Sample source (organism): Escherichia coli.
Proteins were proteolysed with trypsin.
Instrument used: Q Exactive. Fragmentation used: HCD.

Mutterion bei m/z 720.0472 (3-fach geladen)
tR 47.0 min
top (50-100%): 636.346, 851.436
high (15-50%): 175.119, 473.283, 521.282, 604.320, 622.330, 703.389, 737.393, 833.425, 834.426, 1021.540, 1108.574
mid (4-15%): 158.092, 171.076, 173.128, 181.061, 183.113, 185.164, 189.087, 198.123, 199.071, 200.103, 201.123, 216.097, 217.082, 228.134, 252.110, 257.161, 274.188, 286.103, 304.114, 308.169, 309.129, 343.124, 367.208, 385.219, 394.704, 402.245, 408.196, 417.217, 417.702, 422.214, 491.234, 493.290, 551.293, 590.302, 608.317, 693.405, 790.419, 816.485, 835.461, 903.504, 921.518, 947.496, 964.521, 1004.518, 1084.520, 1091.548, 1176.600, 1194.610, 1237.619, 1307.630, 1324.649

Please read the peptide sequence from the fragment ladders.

The 3+ precursor at m/z 720.0472 corresponds to a neutral mass of 2157.120 Da.

y series, read from the C-terminus, starting from water plus a proton (19.018):
y1 175.119: +156.101 = R
y2 274.188: +99.069 = V
y3 402.245: +128.057 = Q
y4 473.283: +71.038 = A
y5 636.346: +163.063 = Y
y6 737.393: +101.047 = T
y7 851.436: +114.043 = N
y8 964.521: +113.085 = L/I
y9 1021.540: +57.019 = G
y10 1108.574: +87.034 = S
y11 1237.619: +129.045 = E
y12 1324.649: +87.030 = S
From the last y ion to the intact peptide (MH+): 833.48 = a gap that this step does not resolve

b ladder (N-terminus first), start = proton (1.007):
b(n) 308.169: +307.162 = a gap that this step does not resolve
b(n) 422.214: +114.045 = N
b(n) 521.282: +99.068 = V
b(n) 622.330: +101.048 = T
b(n) 921.518: +299.188 = a gap that this step does not resolve
b(n) 1194.610: +273.092 = perhaps S + W (order unknown)

Given the precursor mass, the b ion at 622.330 and the y ion at 1324.649 break bonds that are 212.16 apart: perhaps L/I + V (order unknown)

Together the steps give <307.162>NVT<212.16>SESGLNTYAQVR, with each open stretch written as its mass. Leu and Ile weigh the same, so both are written L.

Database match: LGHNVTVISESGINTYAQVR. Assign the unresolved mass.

The gap of 307.162 is LGH, calculated 307.164.
The gap of 212.16 is VI, calculated 212.152.
Total: 2157.118 Da calculated, 2157.120 Da from the precursor.

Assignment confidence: very high, 99%
Peak identities: {"y1+": 175.12, "y2+": 274.19, "y3+": 402.25, "y4+": 473.28, "y5+": 636.35, "y6+": 737.39, "y7+": 851.44, "y8+": 964.52, "y9+": 1021.54, "y10+": 1108.57, "y11+": 1237.62, "y12+": 1324.65, "b3+": 308.17, "b4+": 422.21, "b5+": 521.28, "b6+": 622.33, "b9+": 921.52, "b12+": 1194.61, "y1-NH3+": 158.09, "y2-NH3+": 257.16, "y3-NH3+": 385.22, "y7-H2O+": 833.43, "y7-H2O++": 417.22, "y8-NH3+": 947.50, "y9-NH3+": 1004.52, "y10-NH3+": 1091.55, "y12-NH3+": 1307.63, "b6-H2O+": 604.32, "b7-H2O+": 703.39, "b9-H2O+": 903.50, "b12-H2O+": 1176.60, "a5+": 493.29, "internal VT-CO": 173.13, "internal VT-H2O": 183.11, "internal SE-CO": 189.09, "internal SE-H2O": 199.07, "internal AQ": 200.10, "internal VT": 201.12, "internal NT": 216.10, "internal SE": 217.08, "internal IN": 228.13, "internal HN": 252.11, "internal SES-H2O": 286.10, "internal SES": 304.11, "internal GHN": 309.13, "internal GHNV": 408.20}